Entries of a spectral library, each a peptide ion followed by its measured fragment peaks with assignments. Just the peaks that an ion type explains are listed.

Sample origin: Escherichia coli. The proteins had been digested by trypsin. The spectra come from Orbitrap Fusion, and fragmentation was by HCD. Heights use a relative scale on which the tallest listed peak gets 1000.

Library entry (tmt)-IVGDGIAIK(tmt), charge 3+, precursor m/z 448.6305
315.265 = 129 a1
343.260 = 274 b1
376.281 = 1000 y1
442.328 = 156 b2
489.366 = 293 y2
499.350 = 124 b3
560.403 = 452 y3
614.377 = 414 b4
671.398 = 881 b5
756.488 = 123 a6
784.482 = 140 b6
Reliability: 0.99

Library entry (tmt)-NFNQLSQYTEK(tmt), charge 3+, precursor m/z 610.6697
136.075 = 317 imm. Y
344.219 = 487 b1
376.281 = 509 y1
491.287 = 367 b2
505.324 = 395 y2
605.330 = 491 b3
606.372 = 611 y3
733.389 = 1000 b4
769.435 = 529 y4
846.473 = 177 b5
Reliability: 0.99

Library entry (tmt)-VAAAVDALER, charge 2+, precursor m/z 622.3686
158.092 = 71 y1-NH3
175.118 = 736 y1
287.134 = 94 y2-NH3
301.249 = 283 a1
329.244 = 377 b1
400.218 = 60 y3-NH3
400.281 = 215 b2
471.318 = 176 b3
488.282 = 1000 y4
542.355 = 360 b4
613.861 = 105 parent-NH3^2
641.423 = 131 b5
756.450 = 807 b6
773.413 = 60 y7
827.487 = 353 b7
844.451 = 163 y8
915.487 = 545 y9
940.571 = 145 b8
1069.615 = 89 b9
Reliability: 0.99

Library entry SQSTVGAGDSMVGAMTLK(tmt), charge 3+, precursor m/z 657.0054
199.071 = 37 b2-NH3
215.084 = 56 int. MT-H2O
216.097 = 348 b2
219.079 = 39 int. SM
228.133 = 38 int. VGA
233.095 = 44 int. MT
260.087 = 40 int. GDS
285.119 = 48 b3-H2O
301.113 = 45 int. GAGD
303.129 = 79 b3
376.281 = 1000 y1
386.166 = 143 b4-H2O
485.234 = 76 b5-H2O
489.365 = 699 y2
503.246 = 38 b5
572.402 = 64 y3-H2O
590.413 = 748 y3
613.292 = 37 b7-H2O
703.443 = 54 y4-H2O
721.452 = 273 y4
792.490 = 99 y5
831.500 = 101 y6-H2O
849.511 = 329 y6
872.373 = 72 b10-H2O
890.382 = 55 b10
930.567 = 39 y7-H2O
948.580 = 87 y7
1003.415 = 45 b11-H2O
Reliability: 0.99

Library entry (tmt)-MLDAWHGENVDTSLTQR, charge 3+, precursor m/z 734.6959
110.071 = 688 imm. H
175.119 = 379 y1
492.255 = 248 b6^2
520.765 = 262 b7^2
589.327 = 643 b3
642.300 = 1000 b9^2
660.364 = 801 b4
705.388 = 388 y6
818.448 = 348 a5
820.414 = 297 y7
846.443 = 616 b5
1219.589 = 651 y11
Reliability: 0.90

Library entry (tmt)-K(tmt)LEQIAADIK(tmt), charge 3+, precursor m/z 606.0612
376.281 = 622 y1
415.287 = 438 b3^2
479.316 = 1000 b4^2
489.365 = 519 y2
535.857 = 408 b5^2
604.391 = 273 y3
664.408 = 336 b8^2
664.909 = 385 b8^2 M+1
675.427 = 329 y4
746.467 = 414 y5
Reliability: 0.99